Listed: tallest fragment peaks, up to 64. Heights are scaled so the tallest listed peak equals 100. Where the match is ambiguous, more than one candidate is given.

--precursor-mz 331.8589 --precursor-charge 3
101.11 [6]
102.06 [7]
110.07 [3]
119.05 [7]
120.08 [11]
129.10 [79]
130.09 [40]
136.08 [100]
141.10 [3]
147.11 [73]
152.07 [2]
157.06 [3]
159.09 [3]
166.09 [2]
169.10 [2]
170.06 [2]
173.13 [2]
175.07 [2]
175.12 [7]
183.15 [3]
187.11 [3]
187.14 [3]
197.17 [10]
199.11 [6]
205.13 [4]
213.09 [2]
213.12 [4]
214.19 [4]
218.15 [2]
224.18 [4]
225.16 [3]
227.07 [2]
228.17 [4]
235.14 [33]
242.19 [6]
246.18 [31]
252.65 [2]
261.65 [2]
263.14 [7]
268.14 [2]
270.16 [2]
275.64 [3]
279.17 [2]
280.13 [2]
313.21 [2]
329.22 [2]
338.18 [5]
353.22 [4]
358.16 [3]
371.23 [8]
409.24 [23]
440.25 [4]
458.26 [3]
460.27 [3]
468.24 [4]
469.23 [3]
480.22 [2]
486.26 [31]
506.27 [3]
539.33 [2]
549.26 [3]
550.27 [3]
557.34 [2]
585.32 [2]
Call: KIEDVYVK (confidence 99%)
PTMs: none
Molecular formula: C46H76N10O14
Calculated monoisotopic mass: 992.5542 Da
Precursor mass error: +0.6 ppm
Cleavages seen: 6 of 7
Measured neutral mass: 992.555 Da
Residues whose order the peaks leave open: K1-I2
Peaks accounted for: {"147.11": "y1", "246.18": "y2", "409.24": "y3", "205.13": "y3^2+", "242.19": "b2", "371.23": "b3", "486.26": "b4", "585.32": "b5", "129.10": "y1-H2O", "130.09": "y1-NH3", "228.17": "y2-H2O", "224.18": "b2-H2O", "225.16": "b2-NH3", "353.22": "b3-H2O", "468.24": "b4-H2O", "469.23": "b4-NH3", "101.11": "a1", "214.19": "a2", "458.26": "a4", "235.14": "int. VY-CO", "263.14": "int. VY", "358.16": "int. IED", "102.06": "imm. E", "136.08": "imm. Y"}

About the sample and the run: Protease: trypsin. Spectra were recorded on Q Exactive HF using HCD fragmentation.